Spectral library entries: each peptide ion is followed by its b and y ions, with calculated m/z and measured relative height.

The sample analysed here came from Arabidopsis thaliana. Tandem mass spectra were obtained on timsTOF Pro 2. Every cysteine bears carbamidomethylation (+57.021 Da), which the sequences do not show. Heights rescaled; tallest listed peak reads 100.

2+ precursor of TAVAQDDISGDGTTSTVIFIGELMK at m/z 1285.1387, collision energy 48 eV
577.301:100 "y5"
586.283:25 "b6"
701.310:27 "b7"
814.394:58 "b8"
837.454:42 "y7"
901.426:22 "b9"
950.538:32 "y8"
1073.475:31 "b11"
1130.496:13 "b12"
1150.654:36 "y10"
1237.686:32 "y11"
1332.591:31 "b14"
1338.734:33 "y12"
1619.740:46 "b17"

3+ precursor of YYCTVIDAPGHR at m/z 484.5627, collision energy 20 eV
466.252:81 "y4"
487.165:34 "b3"
537.289:44 "y5"
644.809:100 "y11²⁺"
652.316:56 "y6"
765.400:32 "y7"
864.469:49 "y8"

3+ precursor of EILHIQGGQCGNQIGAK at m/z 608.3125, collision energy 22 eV
275.171:82 "y3"
388.255:55 "y4"
396.224:43 "b7²⁺"
424.208:44 "y8²⁺"
488.237:76 "y9²⁺"
488.764:40 "b9²⁺"
516.314:29 "y5"
545.259:99 "y11²⁺"
568.779:79 "b10²⁺"
597.290:100 "b11²⁺"
606.361:45 "b5"
687.378:63 "y7"
718.341:61 "b13²⁺"
734.420:32 "b6"
774.883:43 "b14²⁺"
791.441:50 "b7"
847.409:38 "y8"
847.444:31 "y16²⁺"
848.462:48 "b8"
976.521:60 "b9"
1032.489:39 "y10"